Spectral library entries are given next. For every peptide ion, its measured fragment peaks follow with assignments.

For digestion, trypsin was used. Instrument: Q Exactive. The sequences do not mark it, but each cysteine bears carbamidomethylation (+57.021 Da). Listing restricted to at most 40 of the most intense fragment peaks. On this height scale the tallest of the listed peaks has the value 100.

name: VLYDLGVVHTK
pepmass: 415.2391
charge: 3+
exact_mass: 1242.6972
mz_values: [104.053, 110.071, 120.081, 129.102, 130.086, 136.075, 147.112, 157.133, 172.115, 173.128, 185.128, 185.164, 191.117, 201.123, 204.134, 213.159, 217.136, 221.091, 233.091, 237.133, 239.113, 248.159, 251.102, 279.096, 292.128, 294.181, 314.170, 317.218, 367.206, 385.217, 422.240, 446.257, 484.285, 497.309, 585.303, 622.359, 630.379, 640.374, 753.456, 868.484]
intensity_values: [21, 27, 33, 21, 10, 100, 21, 11, 22, 54, 8, 43, 6, 24, 12, 7, 34, 7, 12, 10, 13, 9, 16, 16, 12, 13, 8, 10, 16, 24, 9, 7, 14, 15, 15, 6, 15, 24, 9, 11]
ann: [null, "immonium H", null, "y1-18", "y1-17", "immonium Y", "y1", null, null, null, null, "a2", null, null, null, "b2", null, null, null, "int. VH", "int. HT", "y2", "int. YD-28", "int. YD", null, null, null, null, "y3-18", "y3", null, null, "y4", null, null, "y6-18", null, "y6", "y7", "y8"]
Confidence: secure

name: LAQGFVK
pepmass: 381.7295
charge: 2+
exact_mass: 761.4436
mz_values: [101.071, 103.055, 110.072, 120.081, 129.103, 130.086, 147.113, 157.134, 168.077, 177.102, 183.077, 185.129, 186.088, 200.103, 205.097, 228.171, 230.150, 246.181, 257.126, 304.166, 315.147, 316.129, 333.156, 359.174, 376.200, 387.204, 393.249, 404.193, 415.196, 427.720, 450.273, 560.319, 561.306, 578.332, 615.310, 643.299, 649.364, 726.335, 759.364, 872.447]
intensity_values: [9, 3, 4, 100, 37, 24, 38, 40, 5, 36, 3, 10, 7, 13, 9, 3, 3, 25, 17, 4, 5, 7, 22, 3, 10, 4, 7, 3, 3, 3, 20, 9, 24, 13, 4, 8, 39, 3, 3, 7]
ann: ["immonium Q", null, null, "immonium F", "y1-18", "y1-17", "y1", "a2", null, "int. GF-28", null, "b2", "int. QG", "int. AQ", "int. GF", "y2-18", null, "y2", "int. AQG", "int. GFV", null, null, "int. QGF", null, null, null, "y3", "int. AQGF", null, null, "y4", null, "y5-17", "y5", null, null, "y6", null, null, null]
Confidence: secure